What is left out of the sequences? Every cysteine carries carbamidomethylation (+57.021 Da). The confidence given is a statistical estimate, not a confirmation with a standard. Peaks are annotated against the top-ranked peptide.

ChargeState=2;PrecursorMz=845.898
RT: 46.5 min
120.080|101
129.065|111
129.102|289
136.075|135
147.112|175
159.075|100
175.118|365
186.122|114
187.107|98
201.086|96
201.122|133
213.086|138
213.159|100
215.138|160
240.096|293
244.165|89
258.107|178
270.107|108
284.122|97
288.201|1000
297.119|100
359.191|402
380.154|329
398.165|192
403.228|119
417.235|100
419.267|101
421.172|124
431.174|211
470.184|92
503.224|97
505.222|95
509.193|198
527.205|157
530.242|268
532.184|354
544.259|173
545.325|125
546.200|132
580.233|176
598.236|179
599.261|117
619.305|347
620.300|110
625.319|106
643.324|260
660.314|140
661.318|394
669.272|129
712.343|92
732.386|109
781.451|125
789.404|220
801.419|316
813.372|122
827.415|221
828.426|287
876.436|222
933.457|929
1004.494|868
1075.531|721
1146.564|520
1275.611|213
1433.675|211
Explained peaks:
- 175.12: y1 +R
- 288.20: y2 +I
- 403.23: y3 +D
- 732.39: y6 +SEI
- 789.40: y7 +G
- 876.44: y8 +S
- 933.46: y9 +G
- 1004.49: y10 +A
- 1075.53: y11 +A
- 1146.56: y12 +A
- 1275.61: y13 +E
- 1433.68: y15 +GT
- 258.11: b2 +EQ
- 240.10: b2-H2O
- 297.12: b3-H2O
- 398.17: b4-H2O
- 527.21: b5-H2O
- 129.07: int(AG)
- 159.08: int(GT)
- 201.09: int(EA)
Best hit: EQGTEAAAGSGSEIDIR, 0.99
Modifications: none | Chemical formula: C67H111N21O30 | Monoisotopic mass: 1689.7806 Da | Explained intensity: 47% | Bond coverage: 12 of 16 | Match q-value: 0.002 | Organism: Homo sapiens | Neutral mass: 1689.781 Da

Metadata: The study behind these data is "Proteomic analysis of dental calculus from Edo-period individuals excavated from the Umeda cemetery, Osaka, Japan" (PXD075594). The sample under study is from Homo sapiens. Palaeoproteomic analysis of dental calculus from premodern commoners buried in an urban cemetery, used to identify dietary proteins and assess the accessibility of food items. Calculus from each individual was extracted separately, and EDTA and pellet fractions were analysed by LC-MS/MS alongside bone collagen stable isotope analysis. The sample: material: dental calculus (archaeological). The digest was prepared with trypsin. Fragmentation: HCD; instrument: Q Exactive Plus.